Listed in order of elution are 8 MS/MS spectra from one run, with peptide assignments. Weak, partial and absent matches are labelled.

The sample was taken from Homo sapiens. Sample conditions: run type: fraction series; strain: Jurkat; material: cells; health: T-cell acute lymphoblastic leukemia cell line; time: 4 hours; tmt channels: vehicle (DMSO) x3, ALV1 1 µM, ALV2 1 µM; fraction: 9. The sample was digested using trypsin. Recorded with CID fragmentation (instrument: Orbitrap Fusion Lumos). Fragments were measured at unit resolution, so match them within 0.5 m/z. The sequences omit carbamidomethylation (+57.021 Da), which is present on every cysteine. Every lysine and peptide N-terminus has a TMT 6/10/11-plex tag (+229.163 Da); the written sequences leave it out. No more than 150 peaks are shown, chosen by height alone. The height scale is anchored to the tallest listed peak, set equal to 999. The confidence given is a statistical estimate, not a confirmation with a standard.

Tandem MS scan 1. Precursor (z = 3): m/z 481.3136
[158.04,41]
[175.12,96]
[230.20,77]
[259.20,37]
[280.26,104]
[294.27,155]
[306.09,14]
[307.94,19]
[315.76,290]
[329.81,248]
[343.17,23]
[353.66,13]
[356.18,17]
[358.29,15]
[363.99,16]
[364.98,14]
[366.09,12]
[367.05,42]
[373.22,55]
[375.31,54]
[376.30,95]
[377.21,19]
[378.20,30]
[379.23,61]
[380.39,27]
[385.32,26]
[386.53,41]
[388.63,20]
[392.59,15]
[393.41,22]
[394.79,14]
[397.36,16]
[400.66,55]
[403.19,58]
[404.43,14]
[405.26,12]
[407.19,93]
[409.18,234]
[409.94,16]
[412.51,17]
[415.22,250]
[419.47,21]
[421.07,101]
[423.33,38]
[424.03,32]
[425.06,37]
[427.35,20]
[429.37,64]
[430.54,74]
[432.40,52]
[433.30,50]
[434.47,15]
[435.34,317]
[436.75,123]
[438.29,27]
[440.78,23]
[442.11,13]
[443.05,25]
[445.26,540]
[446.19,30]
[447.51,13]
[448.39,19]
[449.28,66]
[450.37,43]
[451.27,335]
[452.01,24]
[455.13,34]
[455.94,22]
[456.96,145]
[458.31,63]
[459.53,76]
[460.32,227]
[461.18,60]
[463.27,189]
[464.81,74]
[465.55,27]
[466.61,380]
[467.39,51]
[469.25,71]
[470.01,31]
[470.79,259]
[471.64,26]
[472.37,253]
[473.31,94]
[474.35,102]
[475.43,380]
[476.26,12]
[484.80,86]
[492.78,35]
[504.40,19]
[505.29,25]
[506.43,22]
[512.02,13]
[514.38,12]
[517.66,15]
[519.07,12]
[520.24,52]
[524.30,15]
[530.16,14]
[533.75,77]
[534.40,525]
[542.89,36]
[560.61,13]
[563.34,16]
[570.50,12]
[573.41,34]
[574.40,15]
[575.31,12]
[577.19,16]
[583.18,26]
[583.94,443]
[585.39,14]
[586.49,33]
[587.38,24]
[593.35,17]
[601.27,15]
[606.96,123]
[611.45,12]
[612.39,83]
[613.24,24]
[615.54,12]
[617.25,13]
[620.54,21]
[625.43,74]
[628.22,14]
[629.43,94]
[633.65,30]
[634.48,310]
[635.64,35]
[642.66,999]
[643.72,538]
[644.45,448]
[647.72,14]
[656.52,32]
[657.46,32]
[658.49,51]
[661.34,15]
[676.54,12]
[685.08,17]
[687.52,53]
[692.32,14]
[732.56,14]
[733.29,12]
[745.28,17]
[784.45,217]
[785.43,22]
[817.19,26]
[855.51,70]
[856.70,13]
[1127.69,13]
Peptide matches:
#1 KAPNVVVTR [0.99]
PTMs: only the fixed ones; Precursor error: +0.5 ppm; Protein's organism: Homo sapiens; Observed mass: 1440.919 Da
Fragment annotation: 175.12: y1 | 294.27: b1^2 | 329.81: b2^2 | 375.31: y3 | 435.34: b4^2 | 474.35: y4 | 475.43: precursor-18^3 | 484.80: b5^2 | 534.40: b6^2 | 573.41: y5 | 574.40: y5 isotope | 583.94: b7^2 | 634.48: b8^2 | 658.49: b2 | 687.52: y6 | 784.45: y7 | 785.43: y7 isotope | 855.51: y8 | 856.70: y8 isotope

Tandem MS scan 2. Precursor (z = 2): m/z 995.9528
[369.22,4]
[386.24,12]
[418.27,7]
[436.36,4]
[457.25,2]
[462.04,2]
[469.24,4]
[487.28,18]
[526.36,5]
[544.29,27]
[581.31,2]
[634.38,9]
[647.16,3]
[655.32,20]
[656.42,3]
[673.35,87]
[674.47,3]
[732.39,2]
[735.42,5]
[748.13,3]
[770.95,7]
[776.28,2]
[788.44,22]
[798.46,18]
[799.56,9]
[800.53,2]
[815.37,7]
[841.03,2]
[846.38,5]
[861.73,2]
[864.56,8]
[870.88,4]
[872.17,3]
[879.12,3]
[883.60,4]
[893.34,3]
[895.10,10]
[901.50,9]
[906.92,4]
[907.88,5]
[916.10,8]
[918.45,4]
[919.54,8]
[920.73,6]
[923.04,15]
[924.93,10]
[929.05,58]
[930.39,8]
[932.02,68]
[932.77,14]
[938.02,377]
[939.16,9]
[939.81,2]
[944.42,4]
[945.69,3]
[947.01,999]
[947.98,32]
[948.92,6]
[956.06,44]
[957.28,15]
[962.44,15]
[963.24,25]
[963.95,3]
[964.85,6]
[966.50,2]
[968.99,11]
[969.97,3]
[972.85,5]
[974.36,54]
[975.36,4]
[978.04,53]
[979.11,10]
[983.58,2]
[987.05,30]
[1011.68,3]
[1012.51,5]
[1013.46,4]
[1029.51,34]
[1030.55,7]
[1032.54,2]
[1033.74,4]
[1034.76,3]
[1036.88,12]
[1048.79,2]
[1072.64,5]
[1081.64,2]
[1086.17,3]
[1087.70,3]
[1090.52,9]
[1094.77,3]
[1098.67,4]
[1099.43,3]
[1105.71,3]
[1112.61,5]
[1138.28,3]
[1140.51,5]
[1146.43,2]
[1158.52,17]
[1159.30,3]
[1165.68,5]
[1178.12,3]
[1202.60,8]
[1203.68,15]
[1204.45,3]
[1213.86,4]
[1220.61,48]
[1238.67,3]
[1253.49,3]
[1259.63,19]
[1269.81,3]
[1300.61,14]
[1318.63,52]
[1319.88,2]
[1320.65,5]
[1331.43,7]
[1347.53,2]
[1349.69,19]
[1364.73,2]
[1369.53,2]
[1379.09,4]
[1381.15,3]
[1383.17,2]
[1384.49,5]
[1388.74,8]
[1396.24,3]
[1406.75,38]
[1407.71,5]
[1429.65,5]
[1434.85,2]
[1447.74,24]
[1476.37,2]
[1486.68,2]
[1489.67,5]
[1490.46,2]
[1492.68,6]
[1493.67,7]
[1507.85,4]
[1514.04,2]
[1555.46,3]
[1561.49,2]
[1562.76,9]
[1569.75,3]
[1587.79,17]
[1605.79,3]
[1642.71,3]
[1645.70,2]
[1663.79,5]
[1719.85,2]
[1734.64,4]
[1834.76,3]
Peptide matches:
#1 TSS[Phospho]FTEQLDEGTPNR [0.40]
#2 TS[Phospho]SFTEQLDEGTPNR [0.40]
#3 T[Phospho]SSFTEQLDEGTPNR [0.15]
The peaks do not settle the modification site.
Protein's organism: Homo sapiens; Observed mass: 1989.891 Da
Fragment annotation for the leading candidate: 544.29: y5 | 634.38: b4-98 | 673.35: y6 | 674.47: y6 isotope | 735.42: b5-98 | 788.44: y7 | 947.01: precursor-98^2 | 987.05: precursor-18^2 | 1029.51: y9 | 1030.55: y9 isotope | 1220.61: b9-98 | 1318.63: b9 | 1447.74: b10

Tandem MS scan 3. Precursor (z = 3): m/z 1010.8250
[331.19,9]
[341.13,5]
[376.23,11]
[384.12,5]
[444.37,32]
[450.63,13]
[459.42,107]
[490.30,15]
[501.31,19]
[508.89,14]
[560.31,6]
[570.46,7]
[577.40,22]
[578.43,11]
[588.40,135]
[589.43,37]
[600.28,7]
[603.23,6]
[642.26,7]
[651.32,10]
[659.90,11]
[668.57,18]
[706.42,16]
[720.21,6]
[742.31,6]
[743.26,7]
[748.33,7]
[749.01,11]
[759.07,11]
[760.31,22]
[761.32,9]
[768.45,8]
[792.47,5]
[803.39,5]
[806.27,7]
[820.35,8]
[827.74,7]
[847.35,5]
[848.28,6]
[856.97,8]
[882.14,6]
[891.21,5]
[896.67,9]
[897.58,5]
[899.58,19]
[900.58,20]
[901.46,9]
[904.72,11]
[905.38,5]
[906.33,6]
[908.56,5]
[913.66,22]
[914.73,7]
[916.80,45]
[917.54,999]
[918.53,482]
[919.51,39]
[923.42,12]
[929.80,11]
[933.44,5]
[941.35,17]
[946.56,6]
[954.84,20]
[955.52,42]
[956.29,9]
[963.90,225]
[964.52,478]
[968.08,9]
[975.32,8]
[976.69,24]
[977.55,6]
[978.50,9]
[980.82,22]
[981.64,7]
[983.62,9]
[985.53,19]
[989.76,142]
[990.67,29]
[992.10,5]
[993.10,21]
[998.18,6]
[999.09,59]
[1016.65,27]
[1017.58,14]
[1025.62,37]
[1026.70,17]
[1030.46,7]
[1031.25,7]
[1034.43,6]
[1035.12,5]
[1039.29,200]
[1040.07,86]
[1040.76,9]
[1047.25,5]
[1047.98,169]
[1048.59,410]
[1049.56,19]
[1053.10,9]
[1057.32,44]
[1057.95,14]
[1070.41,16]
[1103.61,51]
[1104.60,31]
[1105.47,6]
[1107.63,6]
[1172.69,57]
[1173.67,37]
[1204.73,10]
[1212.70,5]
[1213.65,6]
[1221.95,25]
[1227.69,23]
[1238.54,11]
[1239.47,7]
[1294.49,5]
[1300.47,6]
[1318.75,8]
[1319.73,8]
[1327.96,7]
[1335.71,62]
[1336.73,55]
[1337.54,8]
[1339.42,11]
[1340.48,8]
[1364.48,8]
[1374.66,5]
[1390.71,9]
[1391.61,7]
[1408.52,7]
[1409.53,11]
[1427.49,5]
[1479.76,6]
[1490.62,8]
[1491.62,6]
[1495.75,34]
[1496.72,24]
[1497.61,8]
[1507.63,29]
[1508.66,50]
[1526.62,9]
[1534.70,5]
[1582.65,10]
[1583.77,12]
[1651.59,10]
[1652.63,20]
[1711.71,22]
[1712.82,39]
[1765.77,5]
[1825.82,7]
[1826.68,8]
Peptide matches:
#1 TIGSPPNEFYCSENTSVPNESNK at M+1 [0.95]
PTMs: only the fixed ones; Protein's organism: Homo sapiens; Observed mass: 3029.453 Da (M+1 peak)
Fragment annotation: 444.37: b2 | 459.42: y6^2 | 577.40: y3 | 588.40: b4 | 589.43: b4 isotope | 900.58: y6-17 | 901.46: y6-17 isotope | 913.66: b14^2 | 917.54: y6 | 918.53: y6 isotope | 963.90: b15^2 | 1016.65: y7 | 1017.58: y7 isotope | 1025.62: b8 | 1026.70: b8 isotope | 1047.98: b17-18^2 | 1057.32: b17^2 | 1103.61: y8 | 1104.60: y8 isotope | 1172.69: b9 | 1173.67: b9 isotope | 1335.71: b10 | 1336.73: b10 isotope | 1495.75: b11 | 1496.72: b11 isotope | 1711.71: b13

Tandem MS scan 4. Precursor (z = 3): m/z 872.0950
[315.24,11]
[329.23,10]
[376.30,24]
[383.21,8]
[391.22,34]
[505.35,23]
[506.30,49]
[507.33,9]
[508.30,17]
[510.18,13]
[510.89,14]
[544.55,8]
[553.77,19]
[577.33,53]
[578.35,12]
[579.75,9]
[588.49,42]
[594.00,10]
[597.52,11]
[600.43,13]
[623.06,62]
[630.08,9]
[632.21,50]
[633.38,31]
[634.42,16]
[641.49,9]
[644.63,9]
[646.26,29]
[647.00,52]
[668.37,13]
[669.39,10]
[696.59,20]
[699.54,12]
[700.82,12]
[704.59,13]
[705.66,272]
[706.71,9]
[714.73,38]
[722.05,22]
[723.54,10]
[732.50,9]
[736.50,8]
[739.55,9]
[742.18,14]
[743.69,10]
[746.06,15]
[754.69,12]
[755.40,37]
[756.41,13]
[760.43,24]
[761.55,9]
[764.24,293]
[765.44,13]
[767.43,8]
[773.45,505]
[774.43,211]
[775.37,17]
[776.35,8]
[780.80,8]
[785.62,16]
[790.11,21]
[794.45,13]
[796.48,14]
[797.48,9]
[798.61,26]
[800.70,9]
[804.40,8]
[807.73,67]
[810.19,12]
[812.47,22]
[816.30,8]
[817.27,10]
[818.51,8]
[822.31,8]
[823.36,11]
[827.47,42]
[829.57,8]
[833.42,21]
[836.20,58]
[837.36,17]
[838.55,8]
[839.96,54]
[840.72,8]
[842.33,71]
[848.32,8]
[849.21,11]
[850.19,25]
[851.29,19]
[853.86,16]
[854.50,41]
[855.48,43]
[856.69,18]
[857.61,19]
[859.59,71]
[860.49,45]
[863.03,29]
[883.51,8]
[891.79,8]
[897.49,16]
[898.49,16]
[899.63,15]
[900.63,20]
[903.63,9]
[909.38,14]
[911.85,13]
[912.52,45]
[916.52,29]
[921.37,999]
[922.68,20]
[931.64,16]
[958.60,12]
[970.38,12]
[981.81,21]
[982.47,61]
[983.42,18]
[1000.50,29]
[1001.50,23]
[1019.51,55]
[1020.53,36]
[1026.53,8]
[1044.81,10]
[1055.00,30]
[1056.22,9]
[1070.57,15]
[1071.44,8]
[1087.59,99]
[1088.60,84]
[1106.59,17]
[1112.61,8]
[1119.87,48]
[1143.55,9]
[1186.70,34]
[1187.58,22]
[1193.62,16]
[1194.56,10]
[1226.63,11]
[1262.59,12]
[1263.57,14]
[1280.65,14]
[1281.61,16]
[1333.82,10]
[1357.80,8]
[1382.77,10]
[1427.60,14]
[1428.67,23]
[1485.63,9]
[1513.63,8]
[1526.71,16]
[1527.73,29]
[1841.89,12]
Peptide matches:
#1 VSSEQVCSSSFVSQVPVADSER at M+1 [0.99]
PTMs: only the fixed ones; Protein's organism: Homo sapiens; Observed mass: 2613.263 Da (M+1 peak)
Fragment annotation: 391.22: y3 | 506.30: y4 | 507.33: y4 isotope | 577.33: y5 | 578.35: y5 isotope | 705.66: b11-18^2 | 760.43: b5 | 761.55: b5 isotope | 764.24: b12^2 | 773.45: y7 | 774.43: y7 isotope | 854.50: y8-18 | 855.48: y8-17 | 859.59: b6 | 860.49: b6 isotope | 921.37: b15^2 | 1000.50: y9 | 1019.51: b7 | 1020.53: b7 isotope | 1087.59: y10 | 1186.70: y11 | 1187.58: y11 isotope

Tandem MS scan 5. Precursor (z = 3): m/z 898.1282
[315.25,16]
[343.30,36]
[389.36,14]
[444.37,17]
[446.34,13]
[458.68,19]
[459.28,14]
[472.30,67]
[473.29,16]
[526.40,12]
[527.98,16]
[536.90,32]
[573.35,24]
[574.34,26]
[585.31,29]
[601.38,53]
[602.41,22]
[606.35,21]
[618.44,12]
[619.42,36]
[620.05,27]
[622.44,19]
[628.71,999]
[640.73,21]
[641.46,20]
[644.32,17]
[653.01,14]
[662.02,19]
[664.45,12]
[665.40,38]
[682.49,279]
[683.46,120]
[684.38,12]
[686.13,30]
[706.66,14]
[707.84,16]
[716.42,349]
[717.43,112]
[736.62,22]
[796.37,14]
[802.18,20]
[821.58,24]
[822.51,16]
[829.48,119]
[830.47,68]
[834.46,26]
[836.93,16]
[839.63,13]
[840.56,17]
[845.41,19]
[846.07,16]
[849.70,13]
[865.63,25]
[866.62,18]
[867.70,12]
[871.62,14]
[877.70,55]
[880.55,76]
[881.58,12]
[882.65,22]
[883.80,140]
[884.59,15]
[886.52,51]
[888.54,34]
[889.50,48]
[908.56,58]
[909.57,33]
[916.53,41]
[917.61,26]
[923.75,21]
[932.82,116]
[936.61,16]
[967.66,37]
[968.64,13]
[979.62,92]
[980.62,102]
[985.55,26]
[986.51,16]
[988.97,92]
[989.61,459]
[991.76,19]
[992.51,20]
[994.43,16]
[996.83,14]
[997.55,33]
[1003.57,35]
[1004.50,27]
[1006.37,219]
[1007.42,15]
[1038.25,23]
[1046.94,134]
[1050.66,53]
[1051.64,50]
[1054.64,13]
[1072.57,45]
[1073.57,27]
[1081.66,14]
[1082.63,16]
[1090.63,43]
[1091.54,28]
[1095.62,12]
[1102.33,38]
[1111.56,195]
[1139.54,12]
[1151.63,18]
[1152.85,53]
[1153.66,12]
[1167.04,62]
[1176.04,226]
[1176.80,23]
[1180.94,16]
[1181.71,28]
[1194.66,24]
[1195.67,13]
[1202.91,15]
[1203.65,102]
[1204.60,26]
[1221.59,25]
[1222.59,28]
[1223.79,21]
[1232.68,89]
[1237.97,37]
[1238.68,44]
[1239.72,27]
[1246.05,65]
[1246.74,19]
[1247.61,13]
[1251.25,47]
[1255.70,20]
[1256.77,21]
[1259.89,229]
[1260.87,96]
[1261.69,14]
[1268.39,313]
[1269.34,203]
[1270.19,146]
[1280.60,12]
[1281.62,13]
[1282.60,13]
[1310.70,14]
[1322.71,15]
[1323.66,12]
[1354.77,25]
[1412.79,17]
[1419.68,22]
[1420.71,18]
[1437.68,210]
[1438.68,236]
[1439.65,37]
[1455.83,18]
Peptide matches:
#1 LEEDISSSMTN[Deamidated]STAASRPPVTLR [0.90]
PTMs: deamidation on N11; Precursor error: +1.5 ppm; Protein's organism: Homo sapiens; Observed mass: 2691.363 Da
Fragment annotation: 343.30: b1 | 472.30: b2 | 473.29: b2 isotope | 573.35: a3 | 585.31: y5 | 601.38: b3 | 602.41: b3 isotope | 628.71: y12^2 | 682.49: y6 | 683.46: y6 isotope | 686.13: y13^2 | 716.42: b4 | 717.43: b4 isotope | 736.62: y14^2 | 821.58: y7-17 | 822.51: y7-17 isotope | 829.48: b5 | 830.47: b5 isotope | 908.56: y8-17 | 909.57: y8-17 isotope | 916.53: b6 | 917.61: b6 isotope | 932.82: y18^2 | 979.62: y9-17 | 985.55: b7-18 | 986.51: b7-18 isotope | 988.97: y19^2 | 1003.57: b7 | 1004.50: b7 isotope | 1006.37: b17^2 | 1046.94: y20^2 | 1050.66: y10-17 | 1072.57: b8-18 | 1073.57: b8-18 isotope | 1090.63: b8 | 1091.54: b8 isotope | 1176.04: y22^2 | 1221.59: b9 | 1259.89: b22^2 | 1437.68: b11 | 1438.68: b11 isotope

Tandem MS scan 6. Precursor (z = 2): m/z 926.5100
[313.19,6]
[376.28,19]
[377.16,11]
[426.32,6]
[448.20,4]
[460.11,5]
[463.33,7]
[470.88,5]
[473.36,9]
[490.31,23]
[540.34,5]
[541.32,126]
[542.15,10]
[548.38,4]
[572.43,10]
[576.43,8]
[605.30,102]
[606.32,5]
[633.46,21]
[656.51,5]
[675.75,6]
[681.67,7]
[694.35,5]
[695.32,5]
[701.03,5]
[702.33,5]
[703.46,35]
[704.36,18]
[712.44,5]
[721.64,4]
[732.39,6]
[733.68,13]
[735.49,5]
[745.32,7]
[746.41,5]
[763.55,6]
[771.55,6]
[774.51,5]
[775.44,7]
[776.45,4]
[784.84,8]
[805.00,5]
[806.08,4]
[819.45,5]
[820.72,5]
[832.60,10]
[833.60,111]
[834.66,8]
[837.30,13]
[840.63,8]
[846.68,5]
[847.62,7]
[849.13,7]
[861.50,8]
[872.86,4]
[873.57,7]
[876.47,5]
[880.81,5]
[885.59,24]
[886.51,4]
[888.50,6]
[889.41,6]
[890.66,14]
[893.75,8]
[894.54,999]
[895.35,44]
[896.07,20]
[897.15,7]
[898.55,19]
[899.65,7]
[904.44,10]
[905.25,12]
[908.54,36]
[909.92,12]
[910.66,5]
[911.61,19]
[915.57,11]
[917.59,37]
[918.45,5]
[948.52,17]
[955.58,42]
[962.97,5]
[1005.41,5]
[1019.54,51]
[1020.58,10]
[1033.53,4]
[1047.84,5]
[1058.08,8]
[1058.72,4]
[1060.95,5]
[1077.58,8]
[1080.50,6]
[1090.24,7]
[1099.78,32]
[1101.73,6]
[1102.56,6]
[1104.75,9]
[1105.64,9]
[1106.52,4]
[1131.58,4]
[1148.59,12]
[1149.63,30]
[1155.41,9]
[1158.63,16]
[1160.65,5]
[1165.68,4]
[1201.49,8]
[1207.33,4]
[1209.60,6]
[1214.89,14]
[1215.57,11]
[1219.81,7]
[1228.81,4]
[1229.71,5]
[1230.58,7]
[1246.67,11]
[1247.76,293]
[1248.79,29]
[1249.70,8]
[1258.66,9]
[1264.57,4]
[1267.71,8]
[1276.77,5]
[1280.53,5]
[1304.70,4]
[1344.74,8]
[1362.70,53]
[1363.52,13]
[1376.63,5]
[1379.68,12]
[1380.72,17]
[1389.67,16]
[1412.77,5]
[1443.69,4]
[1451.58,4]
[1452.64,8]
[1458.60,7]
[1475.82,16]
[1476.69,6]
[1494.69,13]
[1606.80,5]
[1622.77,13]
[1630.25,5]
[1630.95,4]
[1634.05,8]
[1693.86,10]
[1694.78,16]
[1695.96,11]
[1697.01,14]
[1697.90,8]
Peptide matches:
#1 M[Oxidation]LN[Deamidated]GLEDSIGLSK [0.99]
PTMs: oxidation on M1 and deamidation on N3; Precursor error: -0.6 ppm; Protein's organism: Homo sapiens; Observed mass: 1851.005 Da
Fragment annotation: 490.31: b2 | 605.30: b3 | 606.32: b3 isotope | 633.46: y4 | 833.60: y6 | 834.66: y6 isotope | 917.59: precursor-18^2 | 1019.54: b7 | 1020.58: b7 isotope | 1247.76: y10 | 1248.79: y10 isotope | 1362.70: y11 | 1363.52: y11 isotope

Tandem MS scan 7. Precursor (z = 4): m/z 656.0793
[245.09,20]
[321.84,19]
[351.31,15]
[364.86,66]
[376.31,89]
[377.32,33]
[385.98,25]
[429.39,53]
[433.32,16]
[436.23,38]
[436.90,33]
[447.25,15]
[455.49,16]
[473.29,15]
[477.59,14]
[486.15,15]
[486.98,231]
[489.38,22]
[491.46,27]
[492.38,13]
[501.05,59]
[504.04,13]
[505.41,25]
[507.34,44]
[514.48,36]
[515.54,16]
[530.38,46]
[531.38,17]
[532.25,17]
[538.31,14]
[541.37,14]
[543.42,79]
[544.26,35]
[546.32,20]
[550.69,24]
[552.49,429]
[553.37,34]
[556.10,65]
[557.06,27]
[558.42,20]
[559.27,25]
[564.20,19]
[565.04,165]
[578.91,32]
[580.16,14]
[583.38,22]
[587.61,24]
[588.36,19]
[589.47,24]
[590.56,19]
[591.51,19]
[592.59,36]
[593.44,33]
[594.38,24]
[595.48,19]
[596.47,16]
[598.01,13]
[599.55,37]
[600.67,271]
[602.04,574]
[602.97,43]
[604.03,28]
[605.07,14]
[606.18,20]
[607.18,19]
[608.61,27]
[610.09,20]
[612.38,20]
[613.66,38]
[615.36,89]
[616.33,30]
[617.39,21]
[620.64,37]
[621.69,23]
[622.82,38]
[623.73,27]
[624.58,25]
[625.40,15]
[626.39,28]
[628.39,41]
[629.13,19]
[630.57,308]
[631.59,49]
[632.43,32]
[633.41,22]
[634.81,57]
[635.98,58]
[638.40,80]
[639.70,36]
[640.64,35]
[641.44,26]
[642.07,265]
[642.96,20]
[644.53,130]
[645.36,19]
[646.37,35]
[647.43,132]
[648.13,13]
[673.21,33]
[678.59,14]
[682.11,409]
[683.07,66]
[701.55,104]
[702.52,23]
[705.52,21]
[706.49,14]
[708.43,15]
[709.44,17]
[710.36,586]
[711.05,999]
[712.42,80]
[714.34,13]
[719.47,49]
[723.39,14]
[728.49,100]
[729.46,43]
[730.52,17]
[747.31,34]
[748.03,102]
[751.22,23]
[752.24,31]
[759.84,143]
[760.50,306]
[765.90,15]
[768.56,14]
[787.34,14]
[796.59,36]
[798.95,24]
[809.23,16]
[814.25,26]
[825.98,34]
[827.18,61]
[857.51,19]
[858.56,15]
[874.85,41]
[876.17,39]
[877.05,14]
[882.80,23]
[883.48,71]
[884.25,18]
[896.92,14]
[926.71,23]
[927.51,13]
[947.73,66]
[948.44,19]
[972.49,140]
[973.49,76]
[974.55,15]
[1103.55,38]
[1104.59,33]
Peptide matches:
#1 N[Deamidated]AQAIEDMVGYAQETQHEK [0.75]
#2 NAQ[Deamidated]AIEDMVGYAQETQHEK [0.20]
The peaks do not settle the modification site.
Protein's organism: Homo sapiens; Observed mass: 2620.288 Da
Fragment annotation for the leading candidate: 376.31: y1 | 486.98: b7^2 | 505.41: y2 | 552.49: b8^2 | 565.04: y7^2 | 600.67: y8^2 | 602.04: b9^2 | 615.36: b4 | 616.33: b4 isotope | 630.57: b10^2 | 682.11: y9^2 | 701.55: y10-18^2 | 710.36: y10^2 | 728.49: b5 | 729.46: b5 isotope | 759.84: y11^2 or y18^3 | 972.49: b7 | 973.49: b7 isotope

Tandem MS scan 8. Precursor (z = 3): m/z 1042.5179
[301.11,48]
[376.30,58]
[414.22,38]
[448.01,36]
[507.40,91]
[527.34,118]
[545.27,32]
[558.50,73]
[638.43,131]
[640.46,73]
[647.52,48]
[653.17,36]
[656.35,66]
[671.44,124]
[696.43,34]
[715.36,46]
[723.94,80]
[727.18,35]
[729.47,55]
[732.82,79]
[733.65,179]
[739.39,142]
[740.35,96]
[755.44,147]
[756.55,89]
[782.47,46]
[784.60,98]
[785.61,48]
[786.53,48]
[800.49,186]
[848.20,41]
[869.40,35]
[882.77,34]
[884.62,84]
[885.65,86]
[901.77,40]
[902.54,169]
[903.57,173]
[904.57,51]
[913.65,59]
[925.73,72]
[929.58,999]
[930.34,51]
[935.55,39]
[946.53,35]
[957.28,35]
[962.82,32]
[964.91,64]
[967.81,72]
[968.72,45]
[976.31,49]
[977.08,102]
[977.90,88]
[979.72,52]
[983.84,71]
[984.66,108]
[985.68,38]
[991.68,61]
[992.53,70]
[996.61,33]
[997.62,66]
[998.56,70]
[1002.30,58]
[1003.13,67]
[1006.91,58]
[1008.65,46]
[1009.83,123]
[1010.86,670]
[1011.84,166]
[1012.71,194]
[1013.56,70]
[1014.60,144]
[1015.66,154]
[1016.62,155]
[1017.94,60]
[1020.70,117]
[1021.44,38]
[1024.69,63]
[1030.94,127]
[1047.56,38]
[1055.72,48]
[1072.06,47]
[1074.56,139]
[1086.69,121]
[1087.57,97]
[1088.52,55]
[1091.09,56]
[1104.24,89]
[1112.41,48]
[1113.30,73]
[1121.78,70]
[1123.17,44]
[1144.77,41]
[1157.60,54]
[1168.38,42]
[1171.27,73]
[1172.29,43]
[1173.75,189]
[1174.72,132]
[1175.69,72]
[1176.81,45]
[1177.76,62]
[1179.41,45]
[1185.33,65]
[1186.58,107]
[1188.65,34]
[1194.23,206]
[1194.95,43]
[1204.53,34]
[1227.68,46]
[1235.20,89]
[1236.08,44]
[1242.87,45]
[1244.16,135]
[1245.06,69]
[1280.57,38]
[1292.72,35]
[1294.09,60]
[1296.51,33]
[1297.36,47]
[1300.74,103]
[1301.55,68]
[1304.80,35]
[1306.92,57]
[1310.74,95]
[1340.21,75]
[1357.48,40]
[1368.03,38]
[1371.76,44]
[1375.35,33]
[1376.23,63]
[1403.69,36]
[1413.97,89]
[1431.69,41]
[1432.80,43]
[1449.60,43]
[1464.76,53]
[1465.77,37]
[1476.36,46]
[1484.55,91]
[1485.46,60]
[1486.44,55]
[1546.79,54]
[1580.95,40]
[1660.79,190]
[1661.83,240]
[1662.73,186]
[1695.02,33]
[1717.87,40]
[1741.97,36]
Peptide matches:
#1 ALLIDEVCCQNDGPHSALYTMMK at M+1 [0.90]
#2 ALLIDEVCCQN[Deamidated]DGPHSALYTMMK [0.05]
Either deamidation, or the instrument picked a heavier isotope.
PTMs: only the fixed ones; Protein's organism: Homo sapiens; Observed mass: 3124.532 Da (M+1 peak)
Fragment annotation for the leading candidate: 376.30: y1 | 414.22: b2 | 507.40: y2 | 527.34: b3 | 638.43: y3 | 640.46: b4 | 723.94: y11-18^2 | 739.39: y4 | 755.44: b5 | 756.55: b5 isotope | 884.62: b6 | 902.54: y5 | 997.62: y6-18 | 1010.86: b16-18^2 | 1015.66: y6 | 1086.69: y7 | 1087.57: y7 isotope | 1173.75: y8 | 1174.72: y8 isotope | 1235.20: b20-18^2 | 1244.16: b20^2 | 1300.74: b21-18^2 | 1310.74: y9 | 1431.69: b10 | 1432.80: b10 isotope | 1464.76: y11 | 1465.77: y11 isotope | 1660.79: b12 | 1661.83: b12 isotope | 1717.87: b13